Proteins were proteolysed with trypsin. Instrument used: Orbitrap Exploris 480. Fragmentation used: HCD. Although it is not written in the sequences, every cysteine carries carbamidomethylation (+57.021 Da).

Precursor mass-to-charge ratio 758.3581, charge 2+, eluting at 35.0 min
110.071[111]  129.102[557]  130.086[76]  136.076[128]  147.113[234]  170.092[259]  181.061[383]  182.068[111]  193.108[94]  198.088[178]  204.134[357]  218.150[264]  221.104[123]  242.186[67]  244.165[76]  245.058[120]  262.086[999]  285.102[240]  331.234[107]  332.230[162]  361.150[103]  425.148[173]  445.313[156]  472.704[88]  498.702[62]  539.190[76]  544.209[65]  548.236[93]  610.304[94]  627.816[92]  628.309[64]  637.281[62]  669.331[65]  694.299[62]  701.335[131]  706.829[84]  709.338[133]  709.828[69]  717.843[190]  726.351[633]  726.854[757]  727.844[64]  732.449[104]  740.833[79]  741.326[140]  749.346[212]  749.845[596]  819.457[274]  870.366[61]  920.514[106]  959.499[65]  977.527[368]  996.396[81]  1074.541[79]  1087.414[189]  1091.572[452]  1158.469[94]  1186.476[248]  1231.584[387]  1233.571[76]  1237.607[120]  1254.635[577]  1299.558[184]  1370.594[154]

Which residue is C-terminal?
That is lysine (K).

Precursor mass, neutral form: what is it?
The expression (m/z − 1.00728) × 2 evaluates to 1514.702 Da.

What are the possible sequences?
- NM(ox)YNGTSGTELKGK 99%

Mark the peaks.
262.09: b2; 749.85: parent-17(2+); 1254.64: y12; 129.10: y1-18; 1091.57: y11; 977.53: y10; 204.13: y2; 819.46: y8; 147.11: y1; 749.35: parent-18(2+); 198.09: b2-64; 425.15: b3; 332.23: y3; 445.31: y4; 701.34: y13(2+); 136.08: imm Y; 245.06: b2-17; 1237.61: y12-17; 920.51: y9; 361.15: b3-64; 627.82: y12(2+); 1074.54: y11-17; 539.19: b4; 130.09: y1-17; 242.19: LK internal

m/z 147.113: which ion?
The signal at m/z 147.113 is annotated y1: the last residue (K), charge 1+.